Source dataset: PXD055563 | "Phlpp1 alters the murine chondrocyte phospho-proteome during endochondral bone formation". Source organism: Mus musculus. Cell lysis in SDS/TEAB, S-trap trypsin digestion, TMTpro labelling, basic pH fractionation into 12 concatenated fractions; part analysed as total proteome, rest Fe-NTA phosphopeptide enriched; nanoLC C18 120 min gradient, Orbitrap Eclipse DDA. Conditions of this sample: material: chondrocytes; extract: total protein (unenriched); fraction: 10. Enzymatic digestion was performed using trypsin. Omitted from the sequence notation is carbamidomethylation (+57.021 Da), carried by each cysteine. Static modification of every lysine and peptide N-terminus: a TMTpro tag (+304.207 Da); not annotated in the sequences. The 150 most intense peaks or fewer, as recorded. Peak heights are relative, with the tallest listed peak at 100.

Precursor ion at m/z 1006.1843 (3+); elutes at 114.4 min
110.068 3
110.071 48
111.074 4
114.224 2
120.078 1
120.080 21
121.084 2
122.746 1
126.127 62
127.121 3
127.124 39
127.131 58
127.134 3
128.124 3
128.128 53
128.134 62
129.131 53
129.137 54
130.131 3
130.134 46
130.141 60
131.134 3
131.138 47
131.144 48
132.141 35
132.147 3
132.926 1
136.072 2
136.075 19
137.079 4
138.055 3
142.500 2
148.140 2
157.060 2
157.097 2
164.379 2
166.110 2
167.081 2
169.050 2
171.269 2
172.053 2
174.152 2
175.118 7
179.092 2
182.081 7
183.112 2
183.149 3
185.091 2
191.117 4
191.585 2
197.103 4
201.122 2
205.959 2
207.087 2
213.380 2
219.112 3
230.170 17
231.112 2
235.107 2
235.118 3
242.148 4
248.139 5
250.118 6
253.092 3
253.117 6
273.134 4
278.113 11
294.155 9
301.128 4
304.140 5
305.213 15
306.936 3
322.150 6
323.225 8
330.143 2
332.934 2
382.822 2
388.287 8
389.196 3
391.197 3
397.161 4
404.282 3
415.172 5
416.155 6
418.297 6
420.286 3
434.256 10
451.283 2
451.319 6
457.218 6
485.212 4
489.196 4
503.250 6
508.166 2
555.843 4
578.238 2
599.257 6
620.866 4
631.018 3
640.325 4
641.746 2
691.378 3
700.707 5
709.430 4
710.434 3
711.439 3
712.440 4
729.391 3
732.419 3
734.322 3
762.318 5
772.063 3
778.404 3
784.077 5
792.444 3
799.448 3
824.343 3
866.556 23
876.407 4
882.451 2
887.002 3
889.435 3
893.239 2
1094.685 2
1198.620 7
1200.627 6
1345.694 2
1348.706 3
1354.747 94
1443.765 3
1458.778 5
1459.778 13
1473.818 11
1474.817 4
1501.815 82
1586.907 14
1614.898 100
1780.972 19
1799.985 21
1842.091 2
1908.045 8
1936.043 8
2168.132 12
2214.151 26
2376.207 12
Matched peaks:
mz,ion
182.081,y1 +Y
253.117,y2 +A
434.256,b1 +E
866.556,b2 +K
555.843,b4++ +PF
1354.747,b6 +ED
1501.815,b7 +F
1614.898,b8 +L
1936.043,b11 +PSH
2376.207,b14 +YNY
235.107,y2-H2O
1780.972,b10-H2O
1473.818,a7
1586.907,a8
1908.045,a11
157.097,internal PS-CO
167.081,internal PS-H2O
185.091,internal PS
191.117,internal FA-CO
219.112,internal FA
242.148,internal LQ
250.118,internal YN-CO
273.134,internal HY-CO
278.113,internal YN
301.128,internal HY
304.140,internal PSH-H2O
322.150,internal PSH
391.197,internal NYL
415.172,internal HYN
485.212,internal PSHY
489.196,internal PFED
578.238,internal HYNY
599.257,internal PSHYN
762.318,internal PSHYNY
110.071,imm(H)
120.080,imm(F)
136.075,imm(Y)
305.213,tag ion
126.127,reporter ion
127.121,reporter ion
127.124,reporter ion
127.131,reporter ion
127.134,reporter ion
128.124,reporter ion
128.128,reporter ion
128.134,reporter ion
129.131,reporter ion
129.137,reporter ion
130.131,reporter ion
130.134,reporter ion
130.141,reporter ion
131.134,reporter ion
131.138,reporter ion
131.144,reporter ion
132.141,reporter ion
132.147,reporter ion
111.074,imm(H) 13C
121.084,imm(F) 13C
137.079,imm(Y) 13C
1474.817,a7 13C
ID: EKPFEDFLPSHYNYLQFAY
Probability correct: 99%
Runners-up: none found
Modifications: only the fixed ones | Formula: C133[13C]14H204N26[15N]4O38 | Intensity explained: 78% | Bond coverage: 10 of 18 | Taxon: Mus musculus | Residues the ladder does not order: P3-F4, E5-D6, P9-H11, Y12-Y14, L15-F17